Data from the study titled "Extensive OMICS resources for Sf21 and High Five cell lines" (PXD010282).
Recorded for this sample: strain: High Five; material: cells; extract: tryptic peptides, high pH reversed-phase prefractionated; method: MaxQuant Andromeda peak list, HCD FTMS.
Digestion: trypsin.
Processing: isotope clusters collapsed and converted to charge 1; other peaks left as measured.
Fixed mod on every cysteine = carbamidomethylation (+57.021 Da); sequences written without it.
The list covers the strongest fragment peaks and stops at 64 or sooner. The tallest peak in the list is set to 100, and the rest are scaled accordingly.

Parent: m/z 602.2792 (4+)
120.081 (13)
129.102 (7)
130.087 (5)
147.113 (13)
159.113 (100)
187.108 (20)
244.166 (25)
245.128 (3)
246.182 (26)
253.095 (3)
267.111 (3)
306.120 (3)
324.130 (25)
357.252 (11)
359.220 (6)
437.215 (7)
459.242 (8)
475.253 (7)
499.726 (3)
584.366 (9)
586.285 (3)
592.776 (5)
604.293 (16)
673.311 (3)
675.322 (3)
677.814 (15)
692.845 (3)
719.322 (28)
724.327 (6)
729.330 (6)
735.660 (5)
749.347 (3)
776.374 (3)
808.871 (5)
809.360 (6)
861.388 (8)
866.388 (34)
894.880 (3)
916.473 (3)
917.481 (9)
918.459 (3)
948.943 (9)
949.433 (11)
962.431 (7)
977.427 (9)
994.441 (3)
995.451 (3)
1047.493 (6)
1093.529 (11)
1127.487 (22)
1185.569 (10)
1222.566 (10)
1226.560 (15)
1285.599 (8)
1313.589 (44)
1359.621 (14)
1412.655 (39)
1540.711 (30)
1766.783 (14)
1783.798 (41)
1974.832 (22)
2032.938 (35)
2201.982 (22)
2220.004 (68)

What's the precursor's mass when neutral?
The calculation (m/z − 1.00728) × 4 returns 2405.088 Da.

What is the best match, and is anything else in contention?
SVADHLGTEHHEVQFDENDVK 99%

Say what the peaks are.
y1	147.113
y2	246.182
y4	475.253
y5	604.293
y6	719.322
y7	866.388
y8	994.441
y9	1093.529
y10	1222.566
y11	1359.621
y15	1783.798
y16 2+	948.943
y19	2220.004
b2	187.108
b10	1047.493
b11 2+	592.776
b12	1313.589
b13	1412.655
b14	1540.711
y1-H2O	129.102
y1-NH3	130.087
y5-H2O	586.285
y8-NH3	977.427
y15-NH3	1766.783
y19-H2O	2201.982
a2	159.113
a12	1285.599
internal DH	253.095
internal EH	267.111
internal ADH	324.130
internal ADHL	437.215
imm F	120.081
y8 M+1	995.451

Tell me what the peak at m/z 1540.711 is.
What appears at m/z 1540.711 is b14, namely the first 14 residues (SVADHLGTEHHEVQ), charge 1+.

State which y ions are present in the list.
y1, y2, y4, y5, y6, y7, y8, y9, y10, y11, y15, y16 and y19.

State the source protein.
Asparagine synthetase [glutamine-hydrolyzing] (LOC113495260, A0A7E5VN03, Trichoplusia ni), residues 299 to 319.

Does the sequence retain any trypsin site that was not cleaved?
None present.